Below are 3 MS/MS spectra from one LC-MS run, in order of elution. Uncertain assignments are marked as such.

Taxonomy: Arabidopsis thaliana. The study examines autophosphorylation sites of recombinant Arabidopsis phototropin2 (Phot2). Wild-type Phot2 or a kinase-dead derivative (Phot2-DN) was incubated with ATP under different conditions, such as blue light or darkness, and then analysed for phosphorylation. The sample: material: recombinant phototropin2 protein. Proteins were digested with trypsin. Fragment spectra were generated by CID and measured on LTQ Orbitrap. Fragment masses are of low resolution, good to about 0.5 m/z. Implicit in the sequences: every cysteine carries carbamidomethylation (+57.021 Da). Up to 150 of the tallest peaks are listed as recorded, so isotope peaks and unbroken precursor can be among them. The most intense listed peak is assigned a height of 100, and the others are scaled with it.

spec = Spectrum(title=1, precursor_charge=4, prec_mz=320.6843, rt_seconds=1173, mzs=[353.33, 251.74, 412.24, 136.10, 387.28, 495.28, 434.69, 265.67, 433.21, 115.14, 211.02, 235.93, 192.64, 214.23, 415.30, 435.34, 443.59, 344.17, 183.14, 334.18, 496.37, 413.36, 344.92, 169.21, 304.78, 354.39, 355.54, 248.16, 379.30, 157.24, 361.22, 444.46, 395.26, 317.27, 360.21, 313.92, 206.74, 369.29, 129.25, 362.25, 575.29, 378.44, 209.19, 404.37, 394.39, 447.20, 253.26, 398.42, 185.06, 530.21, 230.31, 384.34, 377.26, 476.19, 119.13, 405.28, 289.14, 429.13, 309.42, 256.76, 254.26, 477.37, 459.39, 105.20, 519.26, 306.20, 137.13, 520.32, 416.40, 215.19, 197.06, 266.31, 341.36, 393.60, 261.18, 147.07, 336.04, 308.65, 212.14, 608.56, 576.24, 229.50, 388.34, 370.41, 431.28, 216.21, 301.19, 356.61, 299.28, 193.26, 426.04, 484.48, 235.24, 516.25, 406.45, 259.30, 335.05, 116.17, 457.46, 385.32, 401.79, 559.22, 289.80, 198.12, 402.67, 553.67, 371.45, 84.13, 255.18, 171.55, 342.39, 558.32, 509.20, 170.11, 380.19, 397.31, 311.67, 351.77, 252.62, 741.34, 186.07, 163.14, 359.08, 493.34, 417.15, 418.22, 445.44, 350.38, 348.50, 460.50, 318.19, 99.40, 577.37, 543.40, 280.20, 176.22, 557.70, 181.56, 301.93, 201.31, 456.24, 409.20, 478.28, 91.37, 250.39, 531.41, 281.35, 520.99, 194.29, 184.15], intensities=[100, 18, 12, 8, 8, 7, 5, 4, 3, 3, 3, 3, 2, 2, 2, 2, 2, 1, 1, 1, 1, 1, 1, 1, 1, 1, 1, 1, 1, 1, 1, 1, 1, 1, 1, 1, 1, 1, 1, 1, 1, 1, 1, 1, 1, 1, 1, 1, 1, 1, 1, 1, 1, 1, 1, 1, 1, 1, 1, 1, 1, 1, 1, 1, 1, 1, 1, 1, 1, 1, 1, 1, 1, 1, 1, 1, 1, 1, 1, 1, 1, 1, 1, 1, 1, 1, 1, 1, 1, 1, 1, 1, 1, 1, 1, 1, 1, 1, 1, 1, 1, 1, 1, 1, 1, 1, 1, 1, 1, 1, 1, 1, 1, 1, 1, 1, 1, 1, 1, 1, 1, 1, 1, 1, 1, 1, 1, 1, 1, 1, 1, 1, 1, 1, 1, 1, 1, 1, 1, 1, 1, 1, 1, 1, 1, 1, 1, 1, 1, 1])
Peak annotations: y4 = 495.28, y6²⁺ +PL = 353.33, y6³⁺ = 235.93, y7²⁺ +Y = 434.69, b4 = 412.24, imm Y = 136.10, b4 13C = 413.36, y4 13C = 496.37
Candidates: {"SKPVYPLPHNK": "likely, 70%", "other": "long shot, 30%"}
Neutral mass: 1278.708 Da

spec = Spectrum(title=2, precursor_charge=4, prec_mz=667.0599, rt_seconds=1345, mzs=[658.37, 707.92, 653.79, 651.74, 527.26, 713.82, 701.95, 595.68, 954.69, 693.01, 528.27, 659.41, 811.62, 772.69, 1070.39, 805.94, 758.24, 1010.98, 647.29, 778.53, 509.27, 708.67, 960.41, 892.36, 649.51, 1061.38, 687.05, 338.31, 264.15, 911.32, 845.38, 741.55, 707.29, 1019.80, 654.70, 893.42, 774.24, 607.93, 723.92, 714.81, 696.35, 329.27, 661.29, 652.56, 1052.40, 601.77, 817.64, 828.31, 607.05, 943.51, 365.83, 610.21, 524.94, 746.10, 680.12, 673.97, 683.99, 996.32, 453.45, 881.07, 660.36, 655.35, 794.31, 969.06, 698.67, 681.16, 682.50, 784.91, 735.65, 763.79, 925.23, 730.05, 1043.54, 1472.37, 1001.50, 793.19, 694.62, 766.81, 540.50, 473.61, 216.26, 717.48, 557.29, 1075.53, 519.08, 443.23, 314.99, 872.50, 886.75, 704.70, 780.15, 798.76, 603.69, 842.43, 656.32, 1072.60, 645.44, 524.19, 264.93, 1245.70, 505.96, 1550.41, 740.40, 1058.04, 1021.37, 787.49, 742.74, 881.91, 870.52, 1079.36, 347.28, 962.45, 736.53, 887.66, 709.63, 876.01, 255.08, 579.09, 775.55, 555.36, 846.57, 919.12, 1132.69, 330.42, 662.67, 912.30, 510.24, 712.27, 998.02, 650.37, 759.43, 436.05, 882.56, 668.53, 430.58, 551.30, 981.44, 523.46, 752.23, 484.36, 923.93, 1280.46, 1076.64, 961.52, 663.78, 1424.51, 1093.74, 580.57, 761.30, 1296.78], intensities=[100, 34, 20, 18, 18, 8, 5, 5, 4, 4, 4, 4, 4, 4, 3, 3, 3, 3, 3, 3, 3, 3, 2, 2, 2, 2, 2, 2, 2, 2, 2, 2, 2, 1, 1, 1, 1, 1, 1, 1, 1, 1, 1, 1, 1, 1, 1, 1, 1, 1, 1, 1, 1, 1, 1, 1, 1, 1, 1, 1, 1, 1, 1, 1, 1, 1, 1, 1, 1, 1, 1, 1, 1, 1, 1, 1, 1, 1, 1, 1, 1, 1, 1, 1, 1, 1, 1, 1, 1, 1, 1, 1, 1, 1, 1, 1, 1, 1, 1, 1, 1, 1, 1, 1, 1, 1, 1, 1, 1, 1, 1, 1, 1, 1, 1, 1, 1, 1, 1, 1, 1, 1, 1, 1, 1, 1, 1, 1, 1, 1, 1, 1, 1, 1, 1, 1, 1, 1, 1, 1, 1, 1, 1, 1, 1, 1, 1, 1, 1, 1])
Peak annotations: y5 = 527.26, y18²⁺ = 954.69, b7 = 758.24, b9 +SN(deam) = 960.41, b20²⁺ = 1070.39, y5-H2O = 509.27, y5-H2O 13C = 510.24, y5 13C = 528.27, b7 13C = 759.43, b9 13C = 961.52
Candidates: {"SQVQESVSN(deam)DTM(ox)VKPDSSTTPTPGR": "likely, 65%", "SQVQESVSN(deam)DTMVKP(ox)DSSTTPTPGR": "long shot, 10%", "other": "long shot, 25%"}
The doubt is over which residue is modified.
Neutral mass: 2664.210 Da

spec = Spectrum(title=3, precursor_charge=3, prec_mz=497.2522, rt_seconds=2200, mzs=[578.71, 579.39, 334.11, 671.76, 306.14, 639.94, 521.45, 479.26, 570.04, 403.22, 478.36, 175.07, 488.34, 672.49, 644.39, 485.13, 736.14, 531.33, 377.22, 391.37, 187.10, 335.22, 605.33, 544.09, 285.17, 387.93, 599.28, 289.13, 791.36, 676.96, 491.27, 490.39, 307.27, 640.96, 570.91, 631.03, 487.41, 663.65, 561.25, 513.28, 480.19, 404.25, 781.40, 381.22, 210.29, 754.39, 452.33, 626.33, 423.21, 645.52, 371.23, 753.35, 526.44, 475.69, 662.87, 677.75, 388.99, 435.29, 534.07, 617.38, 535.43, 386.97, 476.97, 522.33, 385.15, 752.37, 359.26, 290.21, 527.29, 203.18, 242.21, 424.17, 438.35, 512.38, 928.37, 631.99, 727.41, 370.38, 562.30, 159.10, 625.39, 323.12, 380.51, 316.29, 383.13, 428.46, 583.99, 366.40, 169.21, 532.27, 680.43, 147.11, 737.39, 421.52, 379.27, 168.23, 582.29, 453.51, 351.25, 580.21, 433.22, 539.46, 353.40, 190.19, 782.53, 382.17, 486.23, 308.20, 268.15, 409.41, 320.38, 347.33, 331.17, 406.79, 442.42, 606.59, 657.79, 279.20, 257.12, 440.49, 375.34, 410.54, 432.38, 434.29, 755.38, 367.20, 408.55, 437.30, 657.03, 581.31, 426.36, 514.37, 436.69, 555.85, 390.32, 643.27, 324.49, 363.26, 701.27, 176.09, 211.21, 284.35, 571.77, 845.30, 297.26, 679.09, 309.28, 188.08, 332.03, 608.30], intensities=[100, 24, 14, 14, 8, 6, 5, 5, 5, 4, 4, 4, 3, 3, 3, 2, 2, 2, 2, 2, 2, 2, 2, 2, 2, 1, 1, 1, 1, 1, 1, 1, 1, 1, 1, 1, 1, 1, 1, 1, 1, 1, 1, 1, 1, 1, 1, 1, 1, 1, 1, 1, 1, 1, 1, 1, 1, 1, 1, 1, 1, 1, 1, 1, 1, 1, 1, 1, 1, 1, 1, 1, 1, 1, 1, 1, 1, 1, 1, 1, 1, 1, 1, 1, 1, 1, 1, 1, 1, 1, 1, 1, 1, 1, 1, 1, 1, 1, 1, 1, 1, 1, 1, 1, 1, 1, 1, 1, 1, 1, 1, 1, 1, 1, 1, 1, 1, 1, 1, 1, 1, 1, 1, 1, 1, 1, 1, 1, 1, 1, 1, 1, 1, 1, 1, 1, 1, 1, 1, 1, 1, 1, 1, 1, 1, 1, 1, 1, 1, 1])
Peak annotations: y1 +R = 175.07, y2 +M = 306.14, y3 +P = 403.22, y4 +Q = 531.33, y5 +L = 644.39, y8²⁺ +IFH = 521.45, y9²⁺ +N(deam) = 578.71, y10²⁺ +W = 671.76, b2 +FW = 334.11, y3 13C = 404.25, y4 13C = 532.27, y5 13C = 645.52
Candidates: {"FWN(deam)IFHLQPMR": "toss-up, 50%", "FWN(deam)LFHLQPMR": "toss-up, 50%"}
The I/L forms fit the peaks equally well.
Neutral mass: 1488.735 Da